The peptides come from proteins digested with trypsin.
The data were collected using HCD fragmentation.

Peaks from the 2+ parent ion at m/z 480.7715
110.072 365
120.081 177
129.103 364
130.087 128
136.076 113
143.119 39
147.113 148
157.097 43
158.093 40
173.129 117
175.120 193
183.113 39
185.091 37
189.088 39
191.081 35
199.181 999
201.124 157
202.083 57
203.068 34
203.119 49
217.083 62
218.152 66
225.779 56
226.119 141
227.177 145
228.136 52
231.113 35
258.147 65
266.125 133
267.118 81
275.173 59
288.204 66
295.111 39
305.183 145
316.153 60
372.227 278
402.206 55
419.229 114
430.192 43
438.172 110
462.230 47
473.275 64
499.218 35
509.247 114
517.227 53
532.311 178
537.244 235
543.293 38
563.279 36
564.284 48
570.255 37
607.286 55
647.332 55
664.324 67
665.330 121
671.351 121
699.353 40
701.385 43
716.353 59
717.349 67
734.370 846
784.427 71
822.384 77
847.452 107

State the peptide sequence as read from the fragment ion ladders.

The neutral mass is 959.528 Da for the 2+ precursor at m/z 480.7715.

y ladder (C-terminus first), start = water + proton (19.018):
y1 147.113: +128.095 = K
y2 218.152: +71.039 = A
y3 305.183: +87.031 = S
y4 419.229: +114.046 = N
y5 532.311: +113.082 = L/I
y6 647.332: +115.021 = D
y7 734.370: +87.038 = S
y8 847.452: +113.082 = L/I
From the last y ion up to MH+: 113.08 = L/I

So the match is LISDLNSAK, and its mass works out to 959.529 Da. Note that the steps do not separate L from I.

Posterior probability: 99%
Identified fragments:
mz,ion
199.181,a2
734.370,y7
129.103,y1-H2O
532.311,y5
201.124,y2-NH3
147.113,y1
227.177,b2
305.183,y3
130.087,y1-NH3
419.229,y4
847.452,y8
717.349,y7-NH3
218.152,y2
258.147,y5-NH3^2
316.153,int ISD
716.353,y7-H2O
202.083,int NS
402.206,y4-NH3
647.332,y6
228.136,int LN
430.192,int SDLN
203.068,int SD